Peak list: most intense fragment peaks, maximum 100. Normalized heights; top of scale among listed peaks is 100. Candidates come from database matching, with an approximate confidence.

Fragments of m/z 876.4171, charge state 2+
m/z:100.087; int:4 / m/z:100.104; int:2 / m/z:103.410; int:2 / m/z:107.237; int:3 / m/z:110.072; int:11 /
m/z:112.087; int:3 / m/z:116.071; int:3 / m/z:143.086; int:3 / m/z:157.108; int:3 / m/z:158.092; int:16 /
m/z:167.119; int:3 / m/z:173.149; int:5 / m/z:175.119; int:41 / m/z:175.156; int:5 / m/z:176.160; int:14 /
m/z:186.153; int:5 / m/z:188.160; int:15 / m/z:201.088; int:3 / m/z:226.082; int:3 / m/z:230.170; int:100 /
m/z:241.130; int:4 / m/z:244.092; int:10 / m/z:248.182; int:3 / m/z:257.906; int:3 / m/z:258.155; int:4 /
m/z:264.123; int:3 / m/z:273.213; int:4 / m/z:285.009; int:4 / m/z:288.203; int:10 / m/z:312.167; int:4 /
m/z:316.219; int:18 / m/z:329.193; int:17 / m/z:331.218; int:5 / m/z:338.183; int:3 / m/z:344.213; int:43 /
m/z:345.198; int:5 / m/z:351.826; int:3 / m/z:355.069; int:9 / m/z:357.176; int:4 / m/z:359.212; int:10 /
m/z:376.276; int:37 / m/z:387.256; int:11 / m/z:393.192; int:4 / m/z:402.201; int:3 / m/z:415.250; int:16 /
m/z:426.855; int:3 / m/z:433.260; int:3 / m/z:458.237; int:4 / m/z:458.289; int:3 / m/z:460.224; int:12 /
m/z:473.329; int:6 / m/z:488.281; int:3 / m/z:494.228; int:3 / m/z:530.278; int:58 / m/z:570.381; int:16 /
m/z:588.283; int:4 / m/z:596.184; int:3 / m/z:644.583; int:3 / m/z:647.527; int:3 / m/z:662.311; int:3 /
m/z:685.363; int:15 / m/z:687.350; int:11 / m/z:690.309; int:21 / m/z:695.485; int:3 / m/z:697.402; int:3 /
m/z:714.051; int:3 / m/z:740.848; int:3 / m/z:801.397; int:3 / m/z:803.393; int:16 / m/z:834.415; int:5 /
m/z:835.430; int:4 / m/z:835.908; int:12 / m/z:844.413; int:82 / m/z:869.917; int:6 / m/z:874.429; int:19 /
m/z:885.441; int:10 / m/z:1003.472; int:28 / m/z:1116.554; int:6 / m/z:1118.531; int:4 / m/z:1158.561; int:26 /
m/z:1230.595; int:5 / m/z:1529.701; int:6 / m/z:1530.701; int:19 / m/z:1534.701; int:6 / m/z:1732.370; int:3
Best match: (+229.16)-NADC(+57.02)LAELNEAM(+15.99)R
ID confidence: secure, 99%
Monoisotopic mass: 1750.8181 Da | Matched intensity: 62% | Backbone bonds with an ion: 11 of 12 | Source protein: Interferon regulatory factor 2-binding protein 1 (Irf2bp1, Q8R3Y8) | Residues: 204-216 | Observed mass: 1750.820 Da | Order not shown by the fragments: A11-M12
Peaks accounted for: immonium R-NH3 112.09, y1-H2O 157.11, y1-NH3 158.09, y1 175.12, tag ion 230.17, y2-CH4SO 258.16, a1 316.22, y3-CH4SO 329.19, b1 344.21, int. ELN 357.18, a2 387.26, y3 393.19, b2 415.25, y4-CH4SO 458.24, b3 530.28, a4 662.31, y6-CH4SO 685.36, b4 690.31, b5 803.39, precursor-CH4SO 2+ 844.41, b6 874.43, y8-CH4SO 885.44, b7 1003.47, b8 1116.55, y10-CH4SO 1158.56, b9 1230.60

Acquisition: The sample is from Mus musculus. Conditions of this sample: strain: C57BL/6 background; material: tibialis anterior muscle; health: mixed: healthy and Duchenne muscular dystrophy models; time: 16 weeks of age; multiplexed genotypes: wild type, mdx, mdx52 (3 mice each); fraction: IEF fraction 23. Peptides were produced with trypsin as the protease. Acquisition: HCD on Q Exactive.